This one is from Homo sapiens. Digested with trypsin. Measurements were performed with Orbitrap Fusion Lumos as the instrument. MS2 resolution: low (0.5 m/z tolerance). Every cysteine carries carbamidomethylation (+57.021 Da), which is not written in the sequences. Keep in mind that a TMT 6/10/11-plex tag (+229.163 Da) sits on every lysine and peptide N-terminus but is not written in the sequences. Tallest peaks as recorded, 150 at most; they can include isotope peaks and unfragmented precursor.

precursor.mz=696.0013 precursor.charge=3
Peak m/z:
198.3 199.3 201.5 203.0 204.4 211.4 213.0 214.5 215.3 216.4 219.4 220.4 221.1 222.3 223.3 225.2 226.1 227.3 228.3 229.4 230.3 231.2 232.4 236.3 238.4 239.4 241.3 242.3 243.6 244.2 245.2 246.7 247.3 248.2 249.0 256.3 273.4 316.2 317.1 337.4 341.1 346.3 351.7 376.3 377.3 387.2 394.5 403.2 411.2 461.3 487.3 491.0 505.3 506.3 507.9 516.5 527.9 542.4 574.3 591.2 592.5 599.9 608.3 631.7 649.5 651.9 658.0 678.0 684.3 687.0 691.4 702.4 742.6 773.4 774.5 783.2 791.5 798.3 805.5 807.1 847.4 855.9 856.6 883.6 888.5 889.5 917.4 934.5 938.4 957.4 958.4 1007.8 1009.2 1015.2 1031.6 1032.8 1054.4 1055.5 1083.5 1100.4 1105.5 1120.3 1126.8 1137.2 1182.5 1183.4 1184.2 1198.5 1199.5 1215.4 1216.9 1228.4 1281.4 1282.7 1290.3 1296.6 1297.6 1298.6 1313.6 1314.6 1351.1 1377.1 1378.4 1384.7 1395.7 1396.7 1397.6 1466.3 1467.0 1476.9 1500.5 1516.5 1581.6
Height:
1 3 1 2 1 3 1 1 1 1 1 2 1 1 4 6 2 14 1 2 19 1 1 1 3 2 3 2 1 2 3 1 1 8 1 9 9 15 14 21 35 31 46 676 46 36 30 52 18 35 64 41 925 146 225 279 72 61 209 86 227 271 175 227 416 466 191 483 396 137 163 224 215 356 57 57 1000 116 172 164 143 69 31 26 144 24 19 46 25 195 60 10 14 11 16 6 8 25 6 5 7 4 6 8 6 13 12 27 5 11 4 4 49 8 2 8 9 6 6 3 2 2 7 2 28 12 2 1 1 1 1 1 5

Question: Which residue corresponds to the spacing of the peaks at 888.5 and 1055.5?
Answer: The residue mass of serine (S) with phosphorylation is 167.0, which matches the gap of 167.0.

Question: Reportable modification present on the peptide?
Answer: Yes, the peptide bears phosphorylation on S9.

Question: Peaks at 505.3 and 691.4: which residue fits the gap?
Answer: They sit 186.1 apart, and that matches tryptophan (W) (residue mass 186.1).

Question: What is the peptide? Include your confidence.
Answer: SGSIGAADS[+79.9663]PENWEK, 99%

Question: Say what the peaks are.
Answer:
ion	m/z
b6 2+	351.7
y1	376.3
y1 isotope	377.3
b7 2+	387.2
y4 2+	403.2
b3	461.3
y2-H2O	487.3
y2	505.3
y2 isotope	506.3
y6 2+	516.5
b10-H3PO4 2+	527.9
b4	574.3
y7-H2O 2+ or y7-NH3 2+	591.2
b11-H3PO4 2+	592.5
y7 2+	599.9
y8-H3PO4 2+	608.3
b12-H3PO4 2+	649.5
y3	691.4
b6	702.4
b13-H3PO4 2+	742.6
b7	773.4
b7 isotope	774.5
b13 2+	791.5
y4	805.5
b14-H3PO4 2+	807.1
b14-H2O 2+ or b14-NH3 2+	847.4
b14 2+	855.9
b8	888.5
b8 isotope	889.5
y5	934.5
b9-H3PO4	957.4
b9-H3PO4 isotope	958.4
b9	1055.5
y7	1198.5
y7 isotope	1199.5
b12-H3PO4	1297.6
b12-H3PO4 isotope	1298.6
b12	1395.7
b12 isotope	1396.7